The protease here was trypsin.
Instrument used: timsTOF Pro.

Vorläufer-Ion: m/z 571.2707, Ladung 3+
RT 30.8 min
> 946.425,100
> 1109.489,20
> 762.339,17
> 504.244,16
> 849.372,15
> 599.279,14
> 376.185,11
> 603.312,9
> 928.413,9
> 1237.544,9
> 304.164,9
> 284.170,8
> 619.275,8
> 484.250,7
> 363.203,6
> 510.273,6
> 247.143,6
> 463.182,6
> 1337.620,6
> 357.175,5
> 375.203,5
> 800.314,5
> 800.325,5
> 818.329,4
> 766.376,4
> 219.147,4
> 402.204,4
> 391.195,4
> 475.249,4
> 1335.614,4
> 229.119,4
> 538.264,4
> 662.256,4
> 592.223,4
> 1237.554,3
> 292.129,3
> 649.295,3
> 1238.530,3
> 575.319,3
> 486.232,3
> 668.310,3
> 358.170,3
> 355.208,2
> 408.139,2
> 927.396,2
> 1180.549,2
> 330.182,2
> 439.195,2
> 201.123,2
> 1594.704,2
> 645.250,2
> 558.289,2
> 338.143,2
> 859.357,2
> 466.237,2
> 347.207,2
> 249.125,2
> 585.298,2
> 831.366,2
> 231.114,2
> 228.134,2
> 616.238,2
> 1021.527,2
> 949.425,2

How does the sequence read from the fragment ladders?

Precursor (3+) at m/z 571.2707: neutral mass 1710.790 Da.

The y-ion series, read from the C-terminus, with a start of 19.018 (water plus a proton):
y2 284.170: +265.152 = maybe H + K; order not shown
y3 355.208: +71.038 = A
y4 484.250: +129.042 = E
y5 599.279: +115.029 = D
y6 762.339: +163.060 = Y
y7 849.372: +87.033 = S
y8 946.425: +97.053 = P
y9 1109.489: +163.064 = Y
y 1237.544: +128.055 = maybe Q, or A + G; order not shown
Gap between the last y ion and the whole peptide (MH+): 474.25 = a stretch that the mass alone does not identify

Reading the b ions from the N-terminus, with a proton (1.007) as the start:
b2 229.119: +228.112 = maybe D + L/I, or E + V, or M + P; order not shown
b3 376.185: +147.066 = F
b4 475.249: +99.064 = V
b 603.312: +128.063 = maybe Q, or A + G; order not shown
b 766.376: +163.064 = Y

These singly charged ions give only part of the sequence: {228.112}FV{128.063}YPSYDEA{265.152}.

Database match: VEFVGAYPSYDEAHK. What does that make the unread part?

228.112 Da is VE, whose residues add up to 228.111.
128.063 Da is GA, whose residues add up to 128.059.
265.152 Da is HK, whose residues add up to 265.154.
Peptide mass: 1710.789 Da (calculated).

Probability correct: 99%
Annotated peaks: 946.425 y8 | 1109.489 y9 | 762.339 y6 | 849.372 y7 | 599.279 y5 | 376.185 b3 | 603.312 b6 | 928.413 y8-H2O | 1237.544 y11 | 304.164 int. FVG | 284.170 y2 | 619.275 y11^2 | 484.250 y4 | 247.143 int. FV | 463.182 int. PSYD | 375.203 int. FVGA | 766.376 b7 | 219.147 int. FV-CO | 391.195 int. VGAY | 475.249 b4 | 229.119 b2 | 592.223 int. PSYDE | 292.129 int. GAY | 575.319 a6 | 355.208 y3 | 408.139 int. YDE | 201.123 a2 | 1594.704 y14-H2O | 338.143 int. EAH | 466.237 y4-H2O | 585.298 b6-H2O | 831.366 y7-H2O | 228.134 int. VGA